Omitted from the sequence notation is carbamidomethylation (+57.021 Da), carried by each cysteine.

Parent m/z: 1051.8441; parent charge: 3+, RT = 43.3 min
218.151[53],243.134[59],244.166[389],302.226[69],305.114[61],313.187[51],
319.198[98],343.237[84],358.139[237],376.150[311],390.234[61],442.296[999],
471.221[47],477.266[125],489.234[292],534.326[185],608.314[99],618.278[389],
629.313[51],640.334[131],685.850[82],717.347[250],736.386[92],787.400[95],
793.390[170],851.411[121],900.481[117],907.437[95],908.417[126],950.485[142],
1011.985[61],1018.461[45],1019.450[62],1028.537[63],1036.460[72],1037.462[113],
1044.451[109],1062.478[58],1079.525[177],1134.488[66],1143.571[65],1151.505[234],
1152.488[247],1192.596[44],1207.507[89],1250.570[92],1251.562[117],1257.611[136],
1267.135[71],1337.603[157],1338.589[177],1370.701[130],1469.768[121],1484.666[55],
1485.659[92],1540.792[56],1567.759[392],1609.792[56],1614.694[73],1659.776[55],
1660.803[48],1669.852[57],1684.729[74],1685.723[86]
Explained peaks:
y2: 218.151
a3: 313.187
y3: 319.198
int. QDN: 358.139
y4: 390.234
int. LQDN: 471.221
y5: 477.266
y6: 608.314
b11^2: 629.313
b6: 640.334
b12^2: 685.850
b7: 787.400
y8: 793.390
b8: 900.481
y9: 907.437
y10-H2O: 1018.461
y10-NH3: 1019.450
b9: 1028.537
y10: 1036.460
y11-NH3: 1134.488
b10: 1143.571
y11: 1151.505
y12: 1250.570
b11: 1257.611
y13: 1337.603
b12: 1370.701
b13: 1469.768
y14: 1484.666
y14 M+1: 1485.659
b14: 1540.792
b15: 1669.852
y16: 1684.729
y16 M+1: 1685.723
Candidate: KDPEGLFLQDNIVAEFSVDENGQMSATAK - 99%
PTMs: none | Molecular formula: C136H213N35O49S | Calculated monoisotopic mass: 3152.4972 Da | Mass error: +4.2 ppm | Explained intensity: 37% | Backbone bonds with an ion: 21 of 28 | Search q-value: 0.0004 | Measured neutral mass: 3152.510 Da | Order taken from the database: K1-L6, G22-Q23, A28-K29

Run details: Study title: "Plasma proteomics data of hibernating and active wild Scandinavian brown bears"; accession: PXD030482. The origin of the sample is Ursus arctos arctos. EDTA plasma denatured with deoxycholate, reduced, alkylated, 50K MWCO filtration, permeate trypsin digested, StageTip desalted; nanoLC (C18, 60 min gradient) Q Exactive HF, data-dependent top-20 HCD, positive mode. Conditions of this sample: material: blood plasma (EDTA); extract: 50K MWCO filter permeate. Protease: trypsin. MS/MS on Q Exactive HF, fragmentation by HCD.